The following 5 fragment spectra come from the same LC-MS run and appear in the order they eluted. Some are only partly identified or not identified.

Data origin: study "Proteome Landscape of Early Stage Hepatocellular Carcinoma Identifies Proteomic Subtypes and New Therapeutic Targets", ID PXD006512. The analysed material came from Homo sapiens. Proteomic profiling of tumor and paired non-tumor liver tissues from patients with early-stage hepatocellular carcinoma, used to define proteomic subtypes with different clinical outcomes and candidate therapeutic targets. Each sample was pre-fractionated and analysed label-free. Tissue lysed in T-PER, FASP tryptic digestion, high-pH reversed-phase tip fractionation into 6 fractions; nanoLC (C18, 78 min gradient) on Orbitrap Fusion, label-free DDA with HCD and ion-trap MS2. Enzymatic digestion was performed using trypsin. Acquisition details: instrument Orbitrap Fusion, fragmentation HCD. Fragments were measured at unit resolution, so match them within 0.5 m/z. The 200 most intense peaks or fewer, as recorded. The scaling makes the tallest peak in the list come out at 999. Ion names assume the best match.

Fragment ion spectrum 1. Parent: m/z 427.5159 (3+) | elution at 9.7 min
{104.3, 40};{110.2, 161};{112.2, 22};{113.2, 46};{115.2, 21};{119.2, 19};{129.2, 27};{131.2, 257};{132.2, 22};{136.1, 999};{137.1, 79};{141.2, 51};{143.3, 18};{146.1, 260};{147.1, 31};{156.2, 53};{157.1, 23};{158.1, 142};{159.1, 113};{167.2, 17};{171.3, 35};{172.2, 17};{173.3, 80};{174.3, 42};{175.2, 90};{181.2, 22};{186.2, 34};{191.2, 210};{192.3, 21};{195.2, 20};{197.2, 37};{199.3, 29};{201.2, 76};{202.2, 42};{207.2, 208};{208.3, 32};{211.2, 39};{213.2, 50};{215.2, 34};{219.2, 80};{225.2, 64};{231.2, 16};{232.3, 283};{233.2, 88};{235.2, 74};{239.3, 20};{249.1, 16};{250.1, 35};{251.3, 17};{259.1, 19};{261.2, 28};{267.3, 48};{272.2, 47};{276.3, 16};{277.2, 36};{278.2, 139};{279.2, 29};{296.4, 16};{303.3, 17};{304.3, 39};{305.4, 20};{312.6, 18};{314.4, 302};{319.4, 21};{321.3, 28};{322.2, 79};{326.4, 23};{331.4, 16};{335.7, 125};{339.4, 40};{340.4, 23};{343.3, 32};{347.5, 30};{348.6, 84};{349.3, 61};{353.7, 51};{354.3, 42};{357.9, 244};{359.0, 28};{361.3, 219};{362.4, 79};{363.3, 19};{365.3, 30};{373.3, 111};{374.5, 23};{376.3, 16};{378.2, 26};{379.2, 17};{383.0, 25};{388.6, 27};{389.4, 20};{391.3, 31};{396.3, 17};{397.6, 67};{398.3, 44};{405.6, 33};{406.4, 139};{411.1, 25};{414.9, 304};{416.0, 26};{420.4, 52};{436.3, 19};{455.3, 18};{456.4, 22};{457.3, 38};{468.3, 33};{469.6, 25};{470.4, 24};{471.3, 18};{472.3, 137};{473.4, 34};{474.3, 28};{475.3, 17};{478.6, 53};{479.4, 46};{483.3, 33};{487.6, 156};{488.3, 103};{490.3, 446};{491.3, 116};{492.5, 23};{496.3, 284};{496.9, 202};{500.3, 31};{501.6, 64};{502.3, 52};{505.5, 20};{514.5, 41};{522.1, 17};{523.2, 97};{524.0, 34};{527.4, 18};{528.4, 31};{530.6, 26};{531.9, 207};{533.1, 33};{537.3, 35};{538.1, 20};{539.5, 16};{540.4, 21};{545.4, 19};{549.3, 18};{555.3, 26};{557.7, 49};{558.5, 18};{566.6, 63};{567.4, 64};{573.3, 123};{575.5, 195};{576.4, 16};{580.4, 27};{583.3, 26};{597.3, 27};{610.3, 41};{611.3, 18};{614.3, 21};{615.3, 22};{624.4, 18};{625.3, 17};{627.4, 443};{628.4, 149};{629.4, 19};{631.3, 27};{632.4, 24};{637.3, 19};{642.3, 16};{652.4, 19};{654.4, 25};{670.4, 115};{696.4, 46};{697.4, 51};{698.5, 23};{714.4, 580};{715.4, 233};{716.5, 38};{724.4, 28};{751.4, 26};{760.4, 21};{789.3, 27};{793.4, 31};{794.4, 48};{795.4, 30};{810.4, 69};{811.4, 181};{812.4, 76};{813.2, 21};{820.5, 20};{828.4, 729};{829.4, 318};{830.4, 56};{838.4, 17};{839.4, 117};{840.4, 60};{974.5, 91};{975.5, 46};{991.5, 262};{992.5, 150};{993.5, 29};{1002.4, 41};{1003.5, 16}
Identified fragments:
* 175.2 = y1
* 232.3 = y2
* 361.3 = y3
* 490.3 = y4
* 627.4 = y5
* 314.4 = y5 2+
* 714.4 = y6
* 357.9 = y6 2+
* 828.4 = y7
* 414.9 = y7 2+
* 991.5 = y8
* 496.3 = y8 2+
* 531.9 = y9 2+
* 575.5 = y10 2+
* 219.2 = b2
* 654.4 = b6
* 158.1 = y1-NH3
* 472.3 = y4-H2O
* 811.4 = y7-NH3
* 974.5 = y8-NH3
* 191.2 = a2
* 110.2 = immonium H
* 136.1 = immonium Y
* 473.4 = y4-H2O 13C
* 491.3 = y4 13C
* 628.4 = y5 13C
* 715.4 = y6 13C
* 812.4 = y7-NH3 13C
* 829.4 = y7 13C
* 975.5 = y8-NH3 13C
* 992.5 = y8 13C
Call: MSAYNSHEEGR [almost certain]
PTMs: none
Precursor error: +0.6 ppm
Explained intensity: 51%
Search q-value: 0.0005
From protein: Glycogen debranching enzyme (AGL, P35573)
Protein's organism: Homo sapiens

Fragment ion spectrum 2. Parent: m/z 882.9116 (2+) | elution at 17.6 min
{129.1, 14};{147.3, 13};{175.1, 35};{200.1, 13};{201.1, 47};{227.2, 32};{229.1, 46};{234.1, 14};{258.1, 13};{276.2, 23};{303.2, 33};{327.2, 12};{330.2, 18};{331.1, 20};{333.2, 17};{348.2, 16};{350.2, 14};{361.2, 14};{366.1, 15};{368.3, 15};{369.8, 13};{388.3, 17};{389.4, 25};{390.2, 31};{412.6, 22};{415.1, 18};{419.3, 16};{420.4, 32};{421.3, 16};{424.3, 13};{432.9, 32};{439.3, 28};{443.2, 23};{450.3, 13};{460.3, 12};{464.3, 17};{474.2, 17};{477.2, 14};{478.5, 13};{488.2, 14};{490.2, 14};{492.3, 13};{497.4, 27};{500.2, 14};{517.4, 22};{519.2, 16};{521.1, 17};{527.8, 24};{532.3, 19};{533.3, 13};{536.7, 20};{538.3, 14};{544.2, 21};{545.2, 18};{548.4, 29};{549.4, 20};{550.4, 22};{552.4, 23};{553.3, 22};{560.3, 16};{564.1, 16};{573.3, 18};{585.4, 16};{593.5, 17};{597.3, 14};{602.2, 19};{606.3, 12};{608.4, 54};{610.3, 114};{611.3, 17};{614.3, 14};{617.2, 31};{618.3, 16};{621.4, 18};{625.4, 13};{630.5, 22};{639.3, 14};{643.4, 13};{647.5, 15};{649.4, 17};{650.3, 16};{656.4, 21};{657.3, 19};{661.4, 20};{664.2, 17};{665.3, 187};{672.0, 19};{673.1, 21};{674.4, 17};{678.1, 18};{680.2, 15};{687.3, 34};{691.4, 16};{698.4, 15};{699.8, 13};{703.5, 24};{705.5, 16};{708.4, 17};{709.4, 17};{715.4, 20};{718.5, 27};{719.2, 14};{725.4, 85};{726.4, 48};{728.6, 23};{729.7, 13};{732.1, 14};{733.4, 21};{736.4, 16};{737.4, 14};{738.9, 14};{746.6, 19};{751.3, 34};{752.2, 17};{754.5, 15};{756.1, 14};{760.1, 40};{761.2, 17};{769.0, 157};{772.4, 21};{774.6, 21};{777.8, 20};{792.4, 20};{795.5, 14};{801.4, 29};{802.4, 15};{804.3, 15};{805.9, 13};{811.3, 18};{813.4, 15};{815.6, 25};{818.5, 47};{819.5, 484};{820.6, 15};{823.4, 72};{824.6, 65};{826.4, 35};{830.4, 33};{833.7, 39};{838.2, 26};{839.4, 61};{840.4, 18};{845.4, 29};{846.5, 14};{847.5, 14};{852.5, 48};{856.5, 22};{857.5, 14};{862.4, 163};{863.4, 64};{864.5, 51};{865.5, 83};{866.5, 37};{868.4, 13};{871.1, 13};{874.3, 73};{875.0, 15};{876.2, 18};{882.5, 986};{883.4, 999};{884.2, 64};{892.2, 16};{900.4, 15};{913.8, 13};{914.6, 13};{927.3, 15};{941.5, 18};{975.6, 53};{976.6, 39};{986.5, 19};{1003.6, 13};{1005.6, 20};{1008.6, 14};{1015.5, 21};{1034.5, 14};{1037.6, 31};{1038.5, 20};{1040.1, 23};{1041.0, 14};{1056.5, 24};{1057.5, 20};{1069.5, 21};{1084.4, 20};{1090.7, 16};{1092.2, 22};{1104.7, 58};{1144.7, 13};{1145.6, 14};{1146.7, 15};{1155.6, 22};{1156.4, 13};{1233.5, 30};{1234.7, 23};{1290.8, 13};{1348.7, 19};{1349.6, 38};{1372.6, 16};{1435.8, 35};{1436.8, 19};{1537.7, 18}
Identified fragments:
* 175.1 = y1
* 303.2 = y2
* 497.4 = y3
* 610.3 = y4
* 725.4 = y5
* 862.4 = y6
* 975.6 = y7
* 1104.7 = y8
* 1348.7 = y10
* 769.0 = y12 2+
* 833.7 = y13 2+
* 229.1 = b2
* 330.2 = b3
* 532.3 = b5
* 661.4 = b6
* 1155.6 = b10
* 608.4 = y9-H2O 2+
* 760.1 = y12-H2O 2+
* 201.1 = a2
* 611.3 = y4 13C
* 726.4 = y5 13C
* 863.4 = y6 13C
* 976.6 = y7 13C
Call: VETSDEEIHDLH(cam)QR [more likely than not]

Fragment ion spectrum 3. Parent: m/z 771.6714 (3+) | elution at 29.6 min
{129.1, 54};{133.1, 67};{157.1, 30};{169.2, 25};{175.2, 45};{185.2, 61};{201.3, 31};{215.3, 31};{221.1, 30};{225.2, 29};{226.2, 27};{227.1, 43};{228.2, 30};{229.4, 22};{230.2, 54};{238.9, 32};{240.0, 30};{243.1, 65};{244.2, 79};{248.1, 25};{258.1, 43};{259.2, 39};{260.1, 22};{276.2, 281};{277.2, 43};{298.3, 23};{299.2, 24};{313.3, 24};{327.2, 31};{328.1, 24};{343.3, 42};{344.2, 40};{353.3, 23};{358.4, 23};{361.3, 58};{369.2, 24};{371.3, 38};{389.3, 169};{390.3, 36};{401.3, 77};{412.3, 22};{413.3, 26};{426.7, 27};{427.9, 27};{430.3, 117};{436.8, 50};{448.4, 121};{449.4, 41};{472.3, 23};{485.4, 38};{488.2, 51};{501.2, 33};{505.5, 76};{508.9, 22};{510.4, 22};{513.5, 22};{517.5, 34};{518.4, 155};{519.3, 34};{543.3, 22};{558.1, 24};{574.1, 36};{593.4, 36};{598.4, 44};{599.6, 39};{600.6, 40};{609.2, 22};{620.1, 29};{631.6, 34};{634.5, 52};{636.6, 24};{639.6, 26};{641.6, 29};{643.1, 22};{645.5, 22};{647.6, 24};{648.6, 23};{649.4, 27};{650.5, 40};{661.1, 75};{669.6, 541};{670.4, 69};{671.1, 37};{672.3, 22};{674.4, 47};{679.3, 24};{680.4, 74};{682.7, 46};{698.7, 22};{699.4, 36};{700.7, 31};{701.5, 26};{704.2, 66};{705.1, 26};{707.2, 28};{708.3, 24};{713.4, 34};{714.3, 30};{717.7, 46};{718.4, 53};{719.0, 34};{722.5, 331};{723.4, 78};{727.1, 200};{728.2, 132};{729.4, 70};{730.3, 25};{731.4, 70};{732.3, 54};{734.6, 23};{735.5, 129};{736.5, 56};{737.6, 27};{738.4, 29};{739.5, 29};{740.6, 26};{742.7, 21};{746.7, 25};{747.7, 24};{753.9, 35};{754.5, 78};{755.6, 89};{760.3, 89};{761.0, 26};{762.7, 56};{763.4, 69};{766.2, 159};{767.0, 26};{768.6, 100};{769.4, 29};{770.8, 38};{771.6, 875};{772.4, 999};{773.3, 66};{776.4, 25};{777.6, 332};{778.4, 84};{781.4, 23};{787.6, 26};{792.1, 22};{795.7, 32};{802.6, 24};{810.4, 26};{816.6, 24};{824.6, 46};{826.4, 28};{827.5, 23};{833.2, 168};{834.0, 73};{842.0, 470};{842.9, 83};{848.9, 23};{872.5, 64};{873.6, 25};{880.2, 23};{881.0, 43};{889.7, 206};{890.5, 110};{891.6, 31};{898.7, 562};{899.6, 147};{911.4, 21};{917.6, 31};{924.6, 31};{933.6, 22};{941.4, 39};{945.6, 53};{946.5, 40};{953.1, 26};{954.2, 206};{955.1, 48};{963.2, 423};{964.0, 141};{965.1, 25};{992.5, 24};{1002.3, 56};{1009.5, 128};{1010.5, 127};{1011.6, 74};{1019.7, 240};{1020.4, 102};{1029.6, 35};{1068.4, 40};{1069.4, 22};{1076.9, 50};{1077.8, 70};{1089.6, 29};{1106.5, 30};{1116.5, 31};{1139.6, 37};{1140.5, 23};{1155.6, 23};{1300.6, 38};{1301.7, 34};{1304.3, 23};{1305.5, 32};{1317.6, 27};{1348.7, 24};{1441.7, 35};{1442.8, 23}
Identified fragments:
* 175.2 = y1
* 448.4 = y3
* 634.5 = y5
* 735.5 = y6
* 872.5 = y7
* 436.8 = y7 2+
* 1009.5 = y8
* 505.5 = y8 2+
* 669.6 = y11 2+
* 727.1 = y12 2+
* 777.6 = y13 2+
* 842.0 = y14 2+
* 898.7 = y15 2+
* 963.2 = y16 2+
* 1019.7 = y17 2+
* 680.4 = y17 3+
* 276.2 = b2
* 389.3 = b3
* 518.4 = b4
* 1441.7 = b12
* 768.6 = y13-H2O 2+
* 833.2 = y14-H2O 2+
* 889.7 = y15-H2O 2+
* 954.2 = y16-H2O 2+
* 133.1 = a1
* 361.3 = a3
* 390.3 = b3 13C
* 449.4 = y3 13C
* 519.3 = b4 13C
* 736.5 = y6 13C
* 873.6 = y7 13C
* 1442.8 = b12 13C
Call: C(cam)DLELETN(deam)GRDHHTADLC(cam)R [highly likely]
PTMs: carbamidomethylation on C1, deamidation on N8 and carbamidomethylation on C18
Precursor error: +0.6 ppm
Explained intensity: 37%
From protein: Protein-glutamine gamma-glutamyltransferase 2 (TGM2, P21980)
Protein's organism: Homo sapiens

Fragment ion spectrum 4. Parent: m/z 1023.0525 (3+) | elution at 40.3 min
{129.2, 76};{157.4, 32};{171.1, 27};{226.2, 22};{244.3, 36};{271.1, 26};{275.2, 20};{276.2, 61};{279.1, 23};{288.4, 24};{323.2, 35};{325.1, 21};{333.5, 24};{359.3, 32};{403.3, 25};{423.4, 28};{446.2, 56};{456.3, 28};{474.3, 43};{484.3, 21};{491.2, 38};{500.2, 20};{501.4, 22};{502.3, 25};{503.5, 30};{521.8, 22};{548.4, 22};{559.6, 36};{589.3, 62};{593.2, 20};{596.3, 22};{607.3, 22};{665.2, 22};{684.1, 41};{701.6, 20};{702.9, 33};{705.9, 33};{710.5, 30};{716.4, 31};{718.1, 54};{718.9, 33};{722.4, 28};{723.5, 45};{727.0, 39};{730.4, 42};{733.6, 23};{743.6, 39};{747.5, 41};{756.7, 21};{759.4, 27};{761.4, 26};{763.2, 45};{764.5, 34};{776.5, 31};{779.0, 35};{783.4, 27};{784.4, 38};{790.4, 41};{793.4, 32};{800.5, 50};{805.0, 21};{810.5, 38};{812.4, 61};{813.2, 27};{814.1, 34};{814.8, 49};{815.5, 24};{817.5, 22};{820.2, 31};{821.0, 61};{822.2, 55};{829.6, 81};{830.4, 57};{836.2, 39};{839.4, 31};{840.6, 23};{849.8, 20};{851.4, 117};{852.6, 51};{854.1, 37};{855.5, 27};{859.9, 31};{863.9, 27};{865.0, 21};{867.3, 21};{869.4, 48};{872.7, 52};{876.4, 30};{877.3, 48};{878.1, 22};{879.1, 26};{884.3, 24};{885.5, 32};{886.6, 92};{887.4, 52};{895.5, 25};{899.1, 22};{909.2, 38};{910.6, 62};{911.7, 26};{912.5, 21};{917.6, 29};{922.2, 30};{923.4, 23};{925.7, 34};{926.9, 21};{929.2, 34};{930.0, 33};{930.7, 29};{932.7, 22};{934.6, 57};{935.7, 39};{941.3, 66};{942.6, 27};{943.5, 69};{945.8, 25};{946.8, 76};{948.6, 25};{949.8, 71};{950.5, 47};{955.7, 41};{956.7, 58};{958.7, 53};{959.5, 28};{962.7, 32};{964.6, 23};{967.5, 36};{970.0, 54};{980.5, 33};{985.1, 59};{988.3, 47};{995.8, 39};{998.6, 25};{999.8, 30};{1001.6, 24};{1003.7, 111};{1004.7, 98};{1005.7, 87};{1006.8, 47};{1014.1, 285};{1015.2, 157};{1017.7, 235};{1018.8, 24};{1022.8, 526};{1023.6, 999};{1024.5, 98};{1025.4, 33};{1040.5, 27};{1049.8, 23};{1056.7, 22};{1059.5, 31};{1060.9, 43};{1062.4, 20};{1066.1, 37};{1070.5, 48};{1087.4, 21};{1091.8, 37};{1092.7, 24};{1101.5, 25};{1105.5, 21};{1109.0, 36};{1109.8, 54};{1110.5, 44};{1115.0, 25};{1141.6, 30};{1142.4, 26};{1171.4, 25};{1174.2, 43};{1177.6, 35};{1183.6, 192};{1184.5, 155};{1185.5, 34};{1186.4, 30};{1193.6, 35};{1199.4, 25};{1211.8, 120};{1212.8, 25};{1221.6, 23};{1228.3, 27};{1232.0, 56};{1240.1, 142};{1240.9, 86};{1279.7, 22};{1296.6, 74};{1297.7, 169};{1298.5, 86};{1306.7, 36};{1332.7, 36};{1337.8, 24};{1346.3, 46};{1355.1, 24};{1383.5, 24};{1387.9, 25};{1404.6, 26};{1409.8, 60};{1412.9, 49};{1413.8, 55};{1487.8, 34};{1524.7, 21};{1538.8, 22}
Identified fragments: no assignments
Call: unknown

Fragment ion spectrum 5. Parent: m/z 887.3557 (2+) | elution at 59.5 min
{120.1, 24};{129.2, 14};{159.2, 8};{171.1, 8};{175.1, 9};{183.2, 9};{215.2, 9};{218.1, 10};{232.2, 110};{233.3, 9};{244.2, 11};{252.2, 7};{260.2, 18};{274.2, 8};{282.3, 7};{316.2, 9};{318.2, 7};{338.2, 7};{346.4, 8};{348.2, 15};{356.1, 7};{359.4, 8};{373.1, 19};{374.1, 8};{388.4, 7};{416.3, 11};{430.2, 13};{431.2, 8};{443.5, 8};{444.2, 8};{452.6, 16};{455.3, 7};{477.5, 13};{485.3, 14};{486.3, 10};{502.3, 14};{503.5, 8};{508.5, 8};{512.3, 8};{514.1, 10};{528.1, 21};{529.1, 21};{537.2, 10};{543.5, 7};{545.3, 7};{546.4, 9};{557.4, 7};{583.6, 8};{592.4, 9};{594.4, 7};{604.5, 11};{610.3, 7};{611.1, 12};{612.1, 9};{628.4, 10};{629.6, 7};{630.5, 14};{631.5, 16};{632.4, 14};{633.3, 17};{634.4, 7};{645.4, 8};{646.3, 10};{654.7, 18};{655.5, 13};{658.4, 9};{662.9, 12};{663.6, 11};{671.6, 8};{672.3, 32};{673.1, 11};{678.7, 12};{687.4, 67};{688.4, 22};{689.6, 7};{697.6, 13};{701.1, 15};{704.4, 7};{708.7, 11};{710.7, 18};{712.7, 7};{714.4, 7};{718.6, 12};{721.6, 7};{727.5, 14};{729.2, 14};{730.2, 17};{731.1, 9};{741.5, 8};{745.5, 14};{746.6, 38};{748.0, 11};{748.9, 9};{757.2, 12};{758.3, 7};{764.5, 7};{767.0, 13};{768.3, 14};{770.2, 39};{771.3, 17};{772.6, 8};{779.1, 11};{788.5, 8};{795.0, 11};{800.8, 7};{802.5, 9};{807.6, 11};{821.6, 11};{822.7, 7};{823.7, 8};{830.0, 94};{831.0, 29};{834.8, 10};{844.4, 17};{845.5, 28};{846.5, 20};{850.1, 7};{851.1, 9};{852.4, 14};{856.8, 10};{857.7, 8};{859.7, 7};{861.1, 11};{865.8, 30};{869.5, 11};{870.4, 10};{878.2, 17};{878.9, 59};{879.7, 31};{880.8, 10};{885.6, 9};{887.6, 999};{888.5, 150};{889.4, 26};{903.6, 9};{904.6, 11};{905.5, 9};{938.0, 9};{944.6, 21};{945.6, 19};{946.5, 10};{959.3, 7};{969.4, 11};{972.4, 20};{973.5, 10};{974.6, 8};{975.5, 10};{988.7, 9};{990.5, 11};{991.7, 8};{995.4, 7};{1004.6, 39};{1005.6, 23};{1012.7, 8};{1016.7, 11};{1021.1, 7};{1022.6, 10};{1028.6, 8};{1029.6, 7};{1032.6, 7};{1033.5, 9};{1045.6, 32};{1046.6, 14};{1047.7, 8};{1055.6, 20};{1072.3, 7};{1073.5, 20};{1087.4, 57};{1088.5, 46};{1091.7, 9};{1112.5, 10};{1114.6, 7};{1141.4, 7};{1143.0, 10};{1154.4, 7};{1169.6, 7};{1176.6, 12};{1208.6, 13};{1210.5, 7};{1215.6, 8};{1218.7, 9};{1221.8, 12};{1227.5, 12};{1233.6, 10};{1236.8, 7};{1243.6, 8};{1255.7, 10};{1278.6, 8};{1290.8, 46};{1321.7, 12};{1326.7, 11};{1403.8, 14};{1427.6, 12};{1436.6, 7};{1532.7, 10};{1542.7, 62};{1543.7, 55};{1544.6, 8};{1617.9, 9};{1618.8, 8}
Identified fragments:
* 175.1 = y1
* 232.2 = y2
* 630.5 = y6
* 687.4 = y7
* 802.5 = y8
* 1004.6 = y10
* 672.3 = y13 2+
* 830.0 = y16 2+
* 316.2 = b3
* 431.2 = b4
* 502.3 = b5
* 633.3 = b6
* 770.2 = b7
* 972.4 = b9
* 1087.4 = b10
* 1215.6 = b12
* 1427.6 = b14
* 1542.7 = b15
* 215.2 = y2-NH3
* 159.2 = a2
* 634.4 = b6 13C
* 688.4 = y7 13C
* 771.3 = b7 13C
* 973.5 = b9 13C
* 1005.6 = y10 13C
* 1088.5 = b10 13C
* 1543.7 = b15 13C
Call: DAEDAMDAMDGAVLDGR with a sodium ion in place of a proton (+21.982 Da) (unlocalised) [highly likely]
From protein: Serine/arginine-rich splicing factor 2 (SRSF2, Q01130)
Protein's organism: Homo sapiens